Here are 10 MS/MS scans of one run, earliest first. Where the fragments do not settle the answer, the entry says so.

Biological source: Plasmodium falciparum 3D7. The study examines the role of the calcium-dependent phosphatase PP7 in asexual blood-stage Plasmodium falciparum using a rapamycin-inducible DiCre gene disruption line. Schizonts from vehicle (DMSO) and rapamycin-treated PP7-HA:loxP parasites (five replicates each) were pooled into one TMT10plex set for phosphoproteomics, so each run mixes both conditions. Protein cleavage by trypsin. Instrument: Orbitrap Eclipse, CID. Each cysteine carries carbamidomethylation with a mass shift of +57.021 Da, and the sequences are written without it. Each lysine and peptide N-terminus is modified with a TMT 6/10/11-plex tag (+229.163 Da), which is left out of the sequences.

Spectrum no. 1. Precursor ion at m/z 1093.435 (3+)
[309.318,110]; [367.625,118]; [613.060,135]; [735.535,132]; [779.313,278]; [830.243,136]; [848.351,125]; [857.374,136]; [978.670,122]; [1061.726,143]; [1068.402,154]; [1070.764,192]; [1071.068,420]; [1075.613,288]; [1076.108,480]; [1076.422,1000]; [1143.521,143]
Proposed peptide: unidentified

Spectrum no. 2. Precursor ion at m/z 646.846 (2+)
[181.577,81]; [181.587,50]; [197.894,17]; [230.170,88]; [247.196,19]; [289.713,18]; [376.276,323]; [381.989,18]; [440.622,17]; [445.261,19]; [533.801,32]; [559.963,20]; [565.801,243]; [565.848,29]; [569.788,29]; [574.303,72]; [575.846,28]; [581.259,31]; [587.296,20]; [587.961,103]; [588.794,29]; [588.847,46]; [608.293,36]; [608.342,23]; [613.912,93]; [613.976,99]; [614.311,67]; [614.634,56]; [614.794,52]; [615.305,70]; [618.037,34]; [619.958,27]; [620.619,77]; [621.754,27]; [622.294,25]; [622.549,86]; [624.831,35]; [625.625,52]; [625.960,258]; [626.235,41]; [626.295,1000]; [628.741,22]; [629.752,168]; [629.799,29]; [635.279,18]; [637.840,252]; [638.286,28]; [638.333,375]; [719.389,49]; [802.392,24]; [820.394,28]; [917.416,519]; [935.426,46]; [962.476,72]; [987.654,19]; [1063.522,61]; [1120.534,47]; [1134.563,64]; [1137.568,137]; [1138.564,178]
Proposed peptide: TNENNDK, 30%
Peak annotations: [(917.416, "b6"), (638.333, "p-NH3^2+"), (376.276, "y1"), (637.840, "p-H2O^2+"), (230.170, "whole tag"), (962.476, "y6"), (574.303, "b3"), (719.389, "y4"), (802.392, "b5"), (445.261, "b2")]

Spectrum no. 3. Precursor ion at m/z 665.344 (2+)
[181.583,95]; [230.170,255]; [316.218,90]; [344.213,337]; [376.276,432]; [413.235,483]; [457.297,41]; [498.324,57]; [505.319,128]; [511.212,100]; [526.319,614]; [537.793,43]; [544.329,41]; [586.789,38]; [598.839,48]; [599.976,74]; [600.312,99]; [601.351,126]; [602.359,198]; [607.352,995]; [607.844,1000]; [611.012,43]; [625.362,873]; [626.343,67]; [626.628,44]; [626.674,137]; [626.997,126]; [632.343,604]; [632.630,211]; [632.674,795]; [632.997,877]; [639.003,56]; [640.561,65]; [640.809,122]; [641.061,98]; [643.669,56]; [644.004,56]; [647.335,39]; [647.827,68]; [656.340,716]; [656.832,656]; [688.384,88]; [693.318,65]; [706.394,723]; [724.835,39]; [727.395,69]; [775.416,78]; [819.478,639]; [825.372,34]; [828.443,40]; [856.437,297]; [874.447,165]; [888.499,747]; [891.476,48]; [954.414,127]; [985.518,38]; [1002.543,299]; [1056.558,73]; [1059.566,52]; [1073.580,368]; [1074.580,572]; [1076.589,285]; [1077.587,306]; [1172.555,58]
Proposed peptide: NS[+79.9663]ISNEK, 80%
Peak annotations: [(888.499, "y6-H3PO4"), (706.394, "y4"), (656.340, "p-H2O^2+"), (656.832, "p-NH3^2+"), (819.478, "y5"), (526.319, "b3-H3PO4"), (413.235, "b2-H3PO4"), (376.276, "y1"), (344.213, "b1"), (856.437, "b6-H3PO4"), (230.170, "whole tag"), (505.319, "y2"), (954.414, "b6"), (601.351, "y3-H2O"), (511.212, "b2"), (316.218, "a1"), (688.384, "y4-H2O"), (727.395, "b5-H3PO4"), (693.318, "b4-H2O"), (825.372, "b5")]

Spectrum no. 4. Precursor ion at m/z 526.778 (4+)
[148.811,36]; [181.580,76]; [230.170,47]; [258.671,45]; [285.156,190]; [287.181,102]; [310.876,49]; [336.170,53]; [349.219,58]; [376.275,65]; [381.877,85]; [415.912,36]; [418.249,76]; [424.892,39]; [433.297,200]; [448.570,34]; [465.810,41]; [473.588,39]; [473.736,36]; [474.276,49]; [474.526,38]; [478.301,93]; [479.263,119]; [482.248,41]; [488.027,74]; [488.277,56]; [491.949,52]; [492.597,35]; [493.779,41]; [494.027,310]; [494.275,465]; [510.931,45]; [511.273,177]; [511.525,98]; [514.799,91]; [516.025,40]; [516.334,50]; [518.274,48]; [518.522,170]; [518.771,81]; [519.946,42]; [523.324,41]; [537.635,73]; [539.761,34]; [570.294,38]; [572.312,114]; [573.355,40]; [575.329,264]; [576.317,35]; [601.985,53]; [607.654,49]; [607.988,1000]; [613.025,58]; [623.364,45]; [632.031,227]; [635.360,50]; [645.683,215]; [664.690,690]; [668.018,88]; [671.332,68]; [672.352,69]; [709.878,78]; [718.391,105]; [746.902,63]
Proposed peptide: SNDMNERKGAS[+79.9663]K, 35%
Peak annotations: [(287.181, "y4-H3PO4^2+"), (514.799, "y5^2+"), (671.332, "y4"), (376.275, "y1"), (336.170, "y4^2+"), (516.334, "y3-H3PO4"), (518.274, "a3"), (230.170, "whole tag"), (258.671, "y3-H3PO4^2+"), (465.810, "y5-H3PO4^2+"), (573.355, "y4-H3PO4")]

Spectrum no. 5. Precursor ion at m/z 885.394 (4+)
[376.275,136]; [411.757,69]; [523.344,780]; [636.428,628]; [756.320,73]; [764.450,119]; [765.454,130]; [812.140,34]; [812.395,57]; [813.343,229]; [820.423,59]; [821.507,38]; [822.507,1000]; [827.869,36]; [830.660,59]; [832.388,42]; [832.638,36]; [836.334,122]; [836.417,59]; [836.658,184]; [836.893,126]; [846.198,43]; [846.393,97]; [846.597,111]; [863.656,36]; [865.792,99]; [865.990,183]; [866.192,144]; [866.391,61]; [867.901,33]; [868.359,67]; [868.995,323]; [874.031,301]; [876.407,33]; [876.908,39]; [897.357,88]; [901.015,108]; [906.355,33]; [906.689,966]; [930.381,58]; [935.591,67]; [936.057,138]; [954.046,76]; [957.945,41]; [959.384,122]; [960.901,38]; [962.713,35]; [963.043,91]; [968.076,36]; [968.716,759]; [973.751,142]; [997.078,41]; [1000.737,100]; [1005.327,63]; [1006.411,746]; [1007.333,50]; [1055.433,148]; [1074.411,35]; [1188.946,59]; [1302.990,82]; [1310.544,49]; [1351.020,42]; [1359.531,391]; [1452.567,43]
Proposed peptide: unidentified

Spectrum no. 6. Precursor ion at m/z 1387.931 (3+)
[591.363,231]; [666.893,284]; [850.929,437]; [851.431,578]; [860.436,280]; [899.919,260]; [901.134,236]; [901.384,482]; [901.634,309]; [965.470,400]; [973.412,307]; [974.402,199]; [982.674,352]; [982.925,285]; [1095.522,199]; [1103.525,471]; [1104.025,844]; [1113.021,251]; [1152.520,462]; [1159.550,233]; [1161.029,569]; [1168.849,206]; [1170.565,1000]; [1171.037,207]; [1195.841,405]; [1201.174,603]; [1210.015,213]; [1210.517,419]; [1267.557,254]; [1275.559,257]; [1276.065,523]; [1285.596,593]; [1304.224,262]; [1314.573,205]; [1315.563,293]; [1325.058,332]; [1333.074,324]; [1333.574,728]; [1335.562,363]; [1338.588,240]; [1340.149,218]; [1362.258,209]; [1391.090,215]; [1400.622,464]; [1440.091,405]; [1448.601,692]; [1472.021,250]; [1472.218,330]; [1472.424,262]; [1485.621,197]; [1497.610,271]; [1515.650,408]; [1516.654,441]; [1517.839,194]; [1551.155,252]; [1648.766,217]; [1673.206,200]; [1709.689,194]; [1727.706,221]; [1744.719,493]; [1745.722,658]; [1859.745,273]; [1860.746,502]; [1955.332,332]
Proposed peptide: none found

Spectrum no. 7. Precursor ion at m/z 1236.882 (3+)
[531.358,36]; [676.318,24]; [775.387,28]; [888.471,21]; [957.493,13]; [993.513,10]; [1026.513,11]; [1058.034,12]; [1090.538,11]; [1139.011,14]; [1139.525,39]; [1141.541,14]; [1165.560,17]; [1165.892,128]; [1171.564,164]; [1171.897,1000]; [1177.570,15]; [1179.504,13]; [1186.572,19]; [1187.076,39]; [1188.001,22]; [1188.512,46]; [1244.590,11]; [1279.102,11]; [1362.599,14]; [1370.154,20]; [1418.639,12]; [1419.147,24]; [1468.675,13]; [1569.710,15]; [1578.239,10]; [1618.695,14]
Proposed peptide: no confident match

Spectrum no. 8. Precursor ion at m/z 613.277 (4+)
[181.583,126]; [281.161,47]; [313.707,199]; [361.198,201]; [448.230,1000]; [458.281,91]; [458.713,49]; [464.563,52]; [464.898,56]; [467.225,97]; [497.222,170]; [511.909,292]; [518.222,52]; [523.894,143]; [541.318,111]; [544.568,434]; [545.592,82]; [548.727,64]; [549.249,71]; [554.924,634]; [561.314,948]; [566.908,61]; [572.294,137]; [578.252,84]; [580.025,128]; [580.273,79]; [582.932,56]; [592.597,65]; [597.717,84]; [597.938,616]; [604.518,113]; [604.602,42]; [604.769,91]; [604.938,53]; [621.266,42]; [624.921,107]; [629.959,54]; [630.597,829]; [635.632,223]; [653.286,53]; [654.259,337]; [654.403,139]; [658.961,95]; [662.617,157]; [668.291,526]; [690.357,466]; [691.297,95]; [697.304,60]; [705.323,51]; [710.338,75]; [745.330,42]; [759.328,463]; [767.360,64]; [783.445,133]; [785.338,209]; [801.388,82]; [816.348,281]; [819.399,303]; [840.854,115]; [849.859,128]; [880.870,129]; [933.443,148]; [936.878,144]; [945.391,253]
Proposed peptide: not identified

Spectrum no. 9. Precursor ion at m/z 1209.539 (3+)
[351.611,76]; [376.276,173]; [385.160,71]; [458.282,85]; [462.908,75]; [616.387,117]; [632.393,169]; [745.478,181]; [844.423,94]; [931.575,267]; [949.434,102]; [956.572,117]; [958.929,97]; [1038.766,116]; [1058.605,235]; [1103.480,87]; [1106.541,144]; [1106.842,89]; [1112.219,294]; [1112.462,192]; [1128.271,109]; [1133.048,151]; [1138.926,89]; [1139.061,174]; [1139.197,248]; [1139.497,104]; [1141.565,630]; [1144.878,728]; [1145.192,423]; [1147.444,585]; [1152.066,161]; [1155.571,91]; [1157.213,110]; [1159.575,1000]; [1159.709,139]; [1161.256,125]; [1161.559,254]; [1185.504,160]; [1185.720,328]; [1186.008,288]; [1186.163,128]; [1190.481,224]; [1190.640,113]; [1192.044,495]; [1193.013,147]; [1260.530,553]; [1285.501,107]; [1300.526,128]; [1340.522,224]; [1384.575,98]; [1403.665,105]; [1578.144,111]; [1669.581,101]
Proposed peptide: no confident match

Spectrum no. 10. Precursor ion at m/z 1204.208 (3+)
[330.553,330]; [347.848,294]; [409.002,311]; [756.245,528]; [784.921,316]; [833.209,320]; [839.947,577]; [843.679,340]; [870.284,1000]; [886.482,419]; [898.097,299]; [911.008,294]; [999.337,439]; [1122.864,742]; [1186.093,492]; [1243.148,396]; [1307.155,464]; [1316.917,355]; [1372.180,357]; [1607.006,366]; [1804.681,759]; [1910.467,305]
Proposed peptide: YNLKNNQNMNNDEYT[+79.9663]NHYMS[+79.9663]QK, 25% or YNLKNNQNMNNDEYTNHY[+79.9663]MS[+79.9663]QK, 10% or Y[+79.9663]NLKNNQNMNNDEYTNHYMS[+79.9663]QK, 10% or YNLKNNQNMNNDEY[+79.9663]TNHYMS[+79.9663]QK, 5%
The site of the modification is ambiguous.
Peak annotations (top candidate): [(1804.681, "y11")]